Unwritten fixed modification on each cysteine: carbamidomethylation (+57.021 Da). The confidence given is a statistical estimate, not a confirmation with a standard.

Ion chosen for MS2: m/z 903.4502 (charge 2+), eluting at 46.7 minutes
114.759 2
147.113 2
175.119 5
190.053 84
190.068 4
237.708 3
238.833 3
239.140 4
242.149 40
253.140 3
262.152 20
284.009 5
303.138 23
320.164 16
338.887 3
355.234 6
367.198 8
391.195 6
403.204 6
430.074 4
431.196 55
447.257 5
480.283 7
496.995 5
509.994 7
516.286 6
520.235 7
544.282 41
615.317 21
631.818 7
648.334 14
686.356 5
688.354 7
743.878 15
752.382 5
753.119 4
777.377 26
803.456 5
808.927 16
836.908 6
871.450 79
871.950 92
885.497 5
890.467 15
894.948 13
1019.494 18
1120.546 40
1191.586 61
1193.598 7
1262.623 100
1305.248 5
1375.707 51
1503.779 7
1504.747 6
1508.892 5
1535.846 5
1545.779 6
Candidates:
1. (ac)-M(ox)LQIAATELEKEESR: 0.99
Formula: C75H128N20O29S
Error: -1.0 ppm
Matched peaks: {"y1": 175.119, "b1": 190.053, "b2-CH4SO": 239.140, "internal LQ": 242.149, "y2": 262.152, "b2": 303.138, "internal LQI": 355.234, "b3-CH4SO": 367.198, "y3": 391.195, "a3": 403.204, "b3": 431.196, "b4-CH4SO": 480.283, "a4": 516.286, "y4": 520.235, "b4": 544.282, "b5": 615.317, "y11^2+": 631.818, "y5": 648.334, "b6": 686.356, "y12^2+": 688.354, "y13-NH3^2+": 743.878, "y13^2+": 752.382, "y6": 777.377, "y14^2+": 808.927, "precursor-CH4SO^2+": 871.450, "precursor-CH4SO^2+ isotope": 871.950, "y7": 890.467, "precursor-NH3^2+": 894.948, "y8": 1019.494, "y9": 1120.546, "y10": 1191.586, "y11": 1262.623, "y12": 1375.707, "y13": 1503.779}

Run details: Sample from Homo sapiens. The technique used to fragment the peptides was HCD.